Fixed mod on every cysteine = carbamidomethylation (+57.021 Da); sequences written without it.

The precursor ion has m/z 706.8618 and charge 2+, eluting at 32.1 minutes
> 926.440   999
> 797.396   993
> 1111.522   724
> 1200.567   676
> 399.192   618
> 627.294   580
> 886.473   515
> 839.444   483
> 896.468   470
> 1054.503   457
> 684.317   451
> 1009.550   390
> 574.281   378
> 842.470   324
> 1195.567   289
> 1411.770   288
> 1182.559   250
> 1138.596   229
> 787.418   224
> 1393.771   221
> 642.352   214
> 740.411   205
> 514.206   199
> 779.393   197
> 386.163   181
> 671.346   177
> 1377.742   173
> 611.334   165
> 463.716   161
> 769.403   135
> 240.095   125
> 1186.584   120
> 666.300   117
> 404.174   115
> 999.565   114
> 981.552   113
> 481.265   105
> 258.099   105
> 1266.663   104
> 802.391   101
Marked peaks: y4 at 404.174 | y6 +GL at 574.281 | y8 +DL at 802.391 | y12 at 1200.567 | b6 at 611.334 | b8 +DL at 839.444 | b9 +G at 896.468 | b10 +L at 1009.550 | b11 +E at 1138.596 | b12 +Q at 1266.663 | y4-H2O at 386.163 | y12-H2O at 1182.559 | a10 at 981.552 | internal PATEDL at 627.294
Candidate: IVPATEDLGLEQGA - 0.99
Monoisotopic mass: 1411.7195 Da
Mass error: -7.4 ppm
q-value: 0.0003
Protein match: Pyruvate kinase (PDIGIT_LOCUS9029, A0A9W4UGU4)
Position in protein: 514-527
Organism: Periconia digitata

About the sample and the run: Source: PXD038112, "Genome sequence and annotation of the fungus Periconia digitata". Sample from Periconia digitata. Sample conditions: strain: Y3 (CNCM I-4278); material: mycelium. The peptides come from proteins digested with trypsin. The data come from timsTOF Pro.